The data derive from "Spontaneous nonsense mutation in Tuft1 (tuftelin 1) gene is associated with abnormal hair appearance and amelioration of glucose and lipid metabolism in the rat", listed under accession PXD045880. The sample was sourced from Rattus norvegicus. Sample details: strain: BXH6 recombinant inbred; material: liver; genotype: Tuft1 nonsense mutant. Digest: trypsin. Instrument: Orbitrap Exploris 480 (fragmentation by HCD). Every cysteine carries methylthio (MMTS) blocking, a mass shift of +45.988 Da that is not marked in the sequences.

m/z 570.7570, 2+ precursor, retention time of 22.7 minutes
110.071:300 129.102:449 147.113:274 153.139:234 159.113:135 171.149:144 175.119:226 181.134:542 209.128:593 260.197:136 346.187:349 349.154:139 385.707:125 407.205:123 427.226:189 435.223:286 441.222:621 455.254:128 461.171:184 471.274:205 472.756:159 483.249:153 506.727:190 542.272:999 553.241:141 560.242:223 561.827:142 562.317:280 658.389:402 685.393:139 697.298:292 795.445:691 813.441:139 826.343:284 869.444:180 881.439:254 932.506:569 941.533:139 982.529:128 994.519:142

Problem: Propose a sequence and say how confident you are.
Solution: GASVEHVCHR - confident, 99%

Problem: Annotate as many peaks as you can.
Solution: 175.119: y1+, 461.171: y3+, 560.242: y4+, 697.298: y5+, 349.154: y5++, 826.343: y6+, 506.727: y8++, 110.071: H immonium

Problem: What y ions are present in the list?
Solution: y1, y3, y4, y5, y6 and y8.

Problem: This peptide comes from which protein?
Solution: Developmentally-regulated GTP-binding protein 2 (Drg2, A6HF46), residues 312 to 321.

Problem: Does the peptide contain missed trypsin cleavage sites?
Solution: No site was missed.